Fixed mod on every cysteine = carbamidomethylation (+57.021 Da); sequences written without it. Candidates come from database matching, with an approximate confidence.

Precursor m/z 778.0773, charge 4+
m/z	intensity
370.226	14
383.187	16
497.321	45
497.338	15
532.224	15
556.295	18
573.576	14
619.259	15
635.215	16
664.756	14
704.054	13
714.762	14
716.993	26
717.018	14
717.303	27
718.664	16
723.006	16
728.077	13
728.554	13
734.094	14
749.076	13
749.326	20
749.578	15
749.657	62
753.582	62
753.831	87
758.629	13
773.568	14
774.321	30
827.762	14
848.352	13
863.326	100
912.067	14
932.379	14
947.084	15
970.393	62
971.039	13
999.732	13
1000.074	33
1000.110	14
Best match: ISDSESEDPPRHQAS(ph)DS(ph)ENEELPKPR
Posterior probability: 0.65
Competing matches: anything else (0.35)
Matched peaks:
| m/z | ion |
|---|---|
| 370.226 | y(6)++ |
| 497.321 | y(4) |
| 532.224 | b(5) |
| 556.295 | y(9)++ |
| 619.259 | b(6) |
| 717.303 | y(17)+++ |
| 749.657 | y(18)+++ |
| 753.582 | precursor-H3PO4++++ |
| 753.831 | precursor-H3PO4++++ isotope |
| 773.568 | precursor-H2O++++ |
| 863.326 | b(8) |
| 970.393 | y(24)+++ |

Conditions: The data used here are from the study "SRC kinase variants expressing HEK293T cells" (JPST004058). Sample from Homo sapiens. The sample: strain: HEK293T; material: cell lysate; extract: TiO2 phosphopeptide enrichment; genotype: GFP only (control). Digestion of the proteins employed trypsin.